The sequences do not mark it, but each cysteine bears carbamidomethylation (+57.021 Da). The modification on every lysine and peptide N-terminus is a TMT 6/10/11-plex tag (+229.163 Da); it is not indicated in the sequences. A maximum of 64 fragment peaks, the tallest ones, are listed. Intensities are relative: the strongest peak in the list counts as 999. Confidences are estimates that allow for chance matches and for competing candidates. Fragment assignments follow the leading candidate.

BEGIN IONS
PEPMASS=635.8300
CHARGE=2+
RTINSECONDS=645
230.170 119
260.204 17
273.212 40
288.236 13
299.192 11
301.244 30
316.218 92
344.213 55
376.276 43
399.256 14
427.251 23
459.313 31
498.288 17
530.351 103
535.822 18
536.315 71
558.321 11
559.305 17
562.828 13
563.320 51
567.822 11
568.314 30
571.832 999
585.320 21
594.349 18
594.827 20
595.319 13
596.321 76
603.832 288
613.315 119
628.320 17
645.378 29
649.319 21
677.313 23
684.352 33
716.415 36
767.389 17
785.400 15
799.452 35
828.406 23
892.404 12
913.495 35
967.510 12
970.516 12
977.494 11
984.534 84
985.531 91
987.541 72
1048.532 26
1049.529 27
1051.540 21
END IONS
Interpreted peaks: {"intact tag": 230.170, "a1": 316.218, "b1": 344.213, "y1": 376.276, "b2-CH4SO": 427.251, "y2-CH4SO": 459.313, "b3-CH4SO": 498.288, "y3-CH4SO": 530.351, "y3": 594.349, "parent-CH4SO(2+)": 603.832, "b4-CH4SO": 613.315, "y4-CH4SO": 645.378, "a4": 649.319, "b4": 677.313, "b5-CH4SO": 684.352, "y5-CH4SO": 716.415}
Match: NM(ox)ADAM(ox)K
Estimated probability: 0.90
Modified residues: oxidation on M2 and oxidation on M6; Molecular formula: C46[13C]8H93N11[15N]2O17S2; Calculated monoisotopic mass: 1269.6463 Da; Precursor error: -0.7 ppm; Matched intensity: 35%; From protein: ATP-citrate synthase (Acly, P16638); Location: 554-560; Order taken from the database: M2-D4, A5-M6

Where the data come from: The sample originates from Rattus norvegicus. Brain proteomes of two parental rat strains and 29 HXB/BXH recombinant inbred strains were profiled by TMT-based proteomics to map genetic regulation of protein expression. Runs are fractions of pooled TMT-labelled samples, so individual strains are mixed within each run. Recorded for this sample: material: whole brain. Proteolytic enzyme: trypsin. The mass spectrometer used was Orbitrap Fusion, with HCD as the fragmentation method.